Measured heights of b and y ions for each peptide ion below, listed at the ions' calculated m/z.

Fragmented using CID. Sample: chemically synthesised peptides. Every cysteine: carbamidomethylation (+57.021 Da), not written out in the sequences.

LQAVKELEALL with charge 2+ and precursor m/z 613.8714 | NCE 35
242.150 / 8 (b2),
245.186 / 5 (y2),
313.187 / 5 (b3),
316.223 / 2 (y3),
391.742 / 1 (b7++),
412.255 / 10 (b4),
445.266 / 10 (y4),
456.263 / 1 (b8++),
491.782 / 37 (b9++),
493.300 / 1 (y9++),
540.350 / 4 (b5),
548.324 / 100 (b10++),
557.329 / 3 (y10++),
558.350 / 1 (y5),
669.393 / 3 (b6),
687.392 / 1 (y6),
782.477 / 31 (b7),
815.487 / 5 (y7),
911.520 / 9 (b8),
914.556 / 4 (y8),
982.557 / 30 (b9),
985.593 / 17 (y9),
1095.641 / 5 (b10),
1113.651 / 1 (y10)

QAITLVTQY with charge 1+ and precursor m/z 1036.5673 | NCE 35
310.140 / 2 (y2),
313.187 / 2 (b3),
411.187 / 6 (y3),
414.235 / 7 (b4),
510.256 / 24 (y4),
527.319 / 16 (b5),
623.340 / 7 (y5),
626.387 / 40 (b6),
724.388 / 20 (y6),
727.435 / 32 (b7),
837.472 / 79 (y7),
855.493 / 100 (b8),
908.509 / 1 (y8)

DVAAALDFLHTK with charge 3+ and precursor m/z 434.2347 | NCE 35
147.113 / 1 (y1),
193.113 / 1 (y3++),
215.103 / 10 (b2),
248.160 / 1 (y2),
286.140 / 1 (b3),
323.190 / 1 (y5++),
357.177 / 1 (b4),
380.703 / 1 (y6++),
385.219 / 1 (y3),
428.214 / 1 (b5),
437.245 / 1 (y7++),
472.764 / 4 (y8++),
498.303 / 1 (y4),
508.282 / 7 (y9++),
527.272 / 1 (b10++),
541.298 / 1 (b6),
543.801 / 100 (y10++),
593.335 / 1 (y11++),
645.372 / 1 (y5),
656.325 / 1 (b7),
760.399 / 1 (y6),
803.393 / 1 (b8),
873.483 / 1 (y7),
944.520 / 1 (y8),
1053.536 / 1 (b10)